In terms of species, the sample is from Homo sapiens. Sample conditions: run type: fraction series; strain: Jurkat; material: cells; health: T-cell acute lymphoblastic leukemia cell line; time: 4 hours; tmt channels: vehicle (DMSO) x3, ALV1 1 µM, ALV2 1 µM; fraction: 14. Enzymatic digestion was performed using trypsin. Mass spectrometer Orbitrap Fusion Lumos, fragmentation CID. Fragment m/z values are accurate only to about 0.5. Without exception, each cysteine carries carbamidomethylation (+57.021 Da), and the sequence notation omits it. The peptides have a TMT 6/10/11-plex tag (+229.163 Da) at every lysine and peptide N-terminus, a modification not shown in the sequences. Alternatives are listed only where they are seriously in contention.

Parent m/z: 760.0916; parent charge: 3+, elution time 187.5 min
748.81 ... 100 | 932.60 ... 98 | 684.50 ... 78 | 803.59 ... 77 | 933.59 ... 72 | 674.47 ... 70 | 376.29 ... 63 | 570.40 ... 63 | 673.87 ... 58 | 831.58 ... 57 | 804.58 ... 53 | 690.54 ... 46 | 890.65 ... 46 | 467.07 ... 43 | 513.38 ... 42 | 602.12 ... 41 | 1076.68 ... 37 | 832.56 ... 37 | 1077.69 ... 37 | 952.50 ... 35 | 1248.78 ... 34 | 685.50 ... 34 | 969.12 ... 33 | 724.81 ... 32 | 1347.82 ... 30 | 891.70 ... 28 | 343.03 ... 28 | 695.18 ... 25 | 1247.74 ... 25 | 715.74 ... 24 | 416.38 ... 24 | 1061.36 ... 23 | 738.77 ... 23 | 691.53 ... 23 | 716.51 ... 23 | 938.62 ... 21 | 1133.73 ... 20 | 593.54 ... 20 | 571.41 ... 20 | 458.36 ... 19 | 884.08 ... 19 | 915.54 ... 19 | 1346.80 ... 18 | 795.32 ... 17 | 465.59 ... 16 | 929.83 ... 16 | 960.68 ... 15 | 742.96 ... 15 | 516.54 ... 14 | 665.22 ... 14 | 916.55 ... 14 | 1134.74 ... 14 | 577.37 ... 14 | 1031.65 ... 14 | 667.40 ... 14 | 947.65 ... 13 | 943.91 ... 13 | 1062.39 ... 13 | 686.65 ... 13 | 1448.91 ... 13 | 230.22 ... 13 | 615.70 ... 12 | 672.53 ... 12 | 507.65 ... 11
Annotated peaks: [(376.29, "y1 +K"), (513.38, "y2 +H"), (570.40, "y3 +G"), (684.50, "y4 +N"), (343.03, "y4^2"), (831.58, "y5 +F"), (416.38, "y5^2"), (932.60, "y6 +T"), (467.07, "y6^2"), (1031.65, "y7 +V"), (516.54, "y7^2"), (602.12, "y9^2 +GN"), (695.18, "y11^2 +GE"), (738.77, "y12^2 +S"), (795.32, "y13^2 +L"), (577.37, "b3 +IFS"), (690.54, "b4 +L"), (803.59, "b5 +L"), (890.65, "b6 +S"), (947.65, "b7 +G"), (1076.68, "b8 +E"), (1133.73, "b9 +G"), (1247.74, "b10 +N"), (1346.80, "b11 +V"), (673.87, "b11^2"), (724.81, "b12^2 +T"), (667.40, "y4-NH3"), (915.54, "y6-NH3"), (672.53, "b4-H2O"), (615.70, "b10-H2O^2"), (665.22, "b11-H2O^2"), (715.74, "b12-H2O^2"), (571.41, "y3 isotope"), (685.50, "y4 isotope"), (691.53, "b4 isotope"), (832.56, "y5 isotope"), (891.70, "b6 isotope"), (916.55, "y6-NH3 isotope"), (933.59, "y6 isotope"), (1134.74, "b9 isotope")]
Top candidate: IFSLLSGEGNVTFNGHK, probability 99%
Modified residues: only the fixed ones
Formula: C98[13C]8H166N24[15N]2O29
Calculated monoisotopic mass: 2277.2523 Da
Mass error: +0.3 ppm
Organism: Homo sapiens
Measured neutral mass: 2277.253 Da
Order not shown by the fragments: I1-S3